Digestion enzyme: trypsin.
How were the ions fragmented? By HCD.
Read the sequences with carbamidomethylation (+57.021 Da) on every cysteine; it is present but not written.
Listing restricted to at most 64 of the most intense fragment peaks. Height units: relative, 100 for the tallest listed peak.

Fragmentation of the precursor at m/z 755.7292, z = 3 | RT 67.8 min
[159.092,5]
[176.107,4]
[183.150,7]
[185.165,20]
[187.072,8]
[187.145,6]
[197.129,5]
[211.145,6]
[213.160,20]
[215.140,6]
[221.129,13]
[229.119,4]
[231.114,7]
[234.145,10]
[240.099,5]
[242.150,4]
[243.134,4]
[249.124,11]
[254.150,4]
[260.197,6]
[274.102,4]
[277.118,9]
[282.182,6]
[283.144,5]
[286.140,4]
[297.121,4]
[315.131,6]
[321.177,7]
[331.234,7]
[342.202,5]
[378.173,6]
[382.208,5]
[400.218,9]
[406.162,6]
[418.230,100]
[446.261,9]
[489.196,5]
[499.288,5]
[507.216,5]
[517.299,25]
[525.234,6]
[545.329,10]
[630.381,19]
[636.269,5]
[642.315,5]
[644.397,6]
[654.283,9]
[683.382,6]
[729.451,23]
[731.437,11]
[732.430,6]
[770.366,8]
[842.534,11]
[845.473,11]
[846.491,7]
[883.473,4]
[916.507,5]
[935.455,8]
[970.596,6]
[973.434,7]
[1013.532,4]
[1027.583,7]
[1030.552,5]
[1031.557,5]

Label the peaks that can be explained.
y2 = 234.145; y3 = 321.177; y4 = 418.230; y5 = 517.299; y6 = 630.381; y7 = 729.451; y8 = 842.534; y9 = 970.596; b2 = 249.124; b4 = 525.234; b5 = 654.283; b8 = 935.455; y4-18 = 400.218; y5-18 = 499.288; b2-18 = 231.114; b5-18 = 636.269; a2 = 221.129; PL-28 internal = 183.150; LV-28 internal = 185.165; GE internal = 187.072; VP internal = 197.129; PL internal = 211.145; LV internal = 213.160; QL internal = 242.150; SGE internal = 274.102; FE internal = 277.118; PLA internal = 282.182; GEQ-18 internal = 297.121; GEQ internal = 315.131; FEE internal = 406.162

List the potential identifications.
FTFEEPLASSGEQLVIVPSSK - 99%

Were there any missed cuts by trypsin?
Count: 0.

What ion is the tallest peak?
At m/z 418.230 the ion is y4, which denotes the last 4 residues (PSSK), charge 1+.